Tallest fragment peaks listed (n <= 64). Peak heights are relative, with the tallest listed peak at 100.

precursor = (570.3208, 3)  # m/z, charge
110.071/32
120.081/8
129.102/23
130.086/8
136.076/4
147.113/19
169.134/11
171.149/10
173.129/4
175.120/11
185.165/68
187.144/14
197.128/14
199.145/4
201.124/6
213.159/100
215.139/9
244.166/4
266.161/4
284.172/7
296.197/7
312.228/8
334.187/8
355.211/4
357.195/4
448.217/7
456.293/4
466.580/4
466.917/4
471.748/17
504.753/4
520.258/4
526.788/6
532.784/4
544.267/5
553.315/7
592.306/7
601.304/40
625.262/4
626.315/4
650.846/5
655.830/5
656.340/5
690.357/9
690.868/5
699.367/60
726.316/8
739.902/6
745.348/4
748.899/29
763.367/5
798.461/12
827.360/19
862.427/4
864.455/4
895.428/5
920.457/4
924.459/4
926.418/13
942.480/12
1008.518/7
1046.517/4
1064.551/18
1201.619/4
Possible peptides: {"IVVPVHGEATHLTAHK": "99%"}
Calculated mass: 1707.9420 Da | Precursor error: -0.9 ppm | Matched intensity: 72% | Backbone bonds with an ion: 8 of 15 | Order not fixed by the main ion series: I1-V2, G7-T13
Fragment assignments: b2+ at 213.159, a2+ at 185.165, y13++ at 699.367, y11++ at 601.304, Imm-H at 110.071, y14++ at 748.899, y1-H2O+ at 129.102, y1+ at 147.113, y10+ at 1064.551, VP internal at 197.128, LT-CO internal at 187.144, VP-CO internal at 169.134, VV-CO internal at 171.149, LT internal at 215.139, y13-H2O++ at 690.357, b3+ at 312.228, PVH internal at 334.187, y1-NH3+ at 130.086, y2+ at 284.172, VVP internal at 296.197, y11-H2O++ at 592.306, y14-H2O++ at 739.902, y13-NH3++ at 690.868, y12++ at 650.846, y10-H2O+ at 1046.517, y13+++ isotope at 466.917, y3+ at 355.211, y13+++ at 466.580, y2-H2O+ at 266.161, VV internal at 199.145, y11+ at 1201.619, y10++ at 532.784

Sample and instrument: Protein cleavage by trypsin. Instrument: Orbitrap Exploris 480, HCD.